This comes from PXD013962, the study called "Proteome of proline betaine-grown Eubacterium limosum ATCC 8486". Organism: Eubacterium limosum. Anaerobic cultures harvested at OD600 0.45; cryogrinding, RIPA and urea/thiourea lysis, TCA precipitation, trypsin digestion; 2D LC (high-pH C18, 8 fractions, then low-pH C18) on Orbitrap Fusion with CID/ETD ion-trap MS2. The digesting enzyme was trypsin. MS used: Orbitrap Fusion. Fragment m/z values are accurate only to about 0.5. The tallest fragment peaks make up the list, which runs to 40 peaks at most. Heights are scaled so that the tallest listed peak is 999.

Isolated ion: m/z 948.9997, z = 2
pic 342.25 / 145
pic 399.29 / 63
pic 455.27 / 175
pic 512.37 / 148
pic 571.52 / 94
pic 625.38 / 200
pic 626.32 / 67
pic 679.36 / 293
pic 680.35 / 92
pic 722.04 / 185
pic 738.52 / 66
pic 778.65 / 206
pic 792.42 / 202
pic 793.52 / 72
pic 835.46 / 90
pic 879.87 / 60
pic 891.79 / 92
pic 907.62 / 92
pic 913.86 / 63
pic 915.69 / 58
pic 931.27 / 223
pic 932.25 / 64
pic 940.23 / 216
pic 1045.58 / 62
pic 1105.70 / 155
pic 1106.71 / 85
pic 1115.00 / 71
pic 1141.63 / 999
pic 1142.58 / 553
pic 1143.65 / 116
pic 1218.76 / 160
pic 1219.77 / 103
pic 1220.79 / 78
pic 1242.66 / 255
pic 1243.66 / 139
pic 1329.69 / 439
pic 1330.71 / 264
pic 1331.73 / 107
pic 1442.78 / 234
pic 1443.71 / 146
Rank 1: DILIISTPHDLPMFER [99%]
Monoisotopic mass: 1895.9815 Da
Precursor mass error: +1.8 ppm
Intensity explained: 79%
Species: Eubacterium limosum
Observed mass: 1895.985 Da
Assigned peaks:
b3: 342.25
b4: 455.27
y9++: 571.52
y5: 679.36
y5 isotope: 680.35
y12++: 722.04
b7-H2O: 738.52
y13++: 778.65
y6: 792.42
y6 isotope: 793.52
y15++: 891.79
y7: 907.62
prec-H2O++: 940.23
b10: 1105.70
b10 isotope: 1106.71
y9: 1141.63
y9 isotope: 1142.58
b11: 1218.76
b11 isotope: 1219.77
y10: 1242.66
y10 isotope: 1243.66
y11: 1329.69
y11 isotope: 1330.71
y12: 1442.78
y12 isotope: 1443.71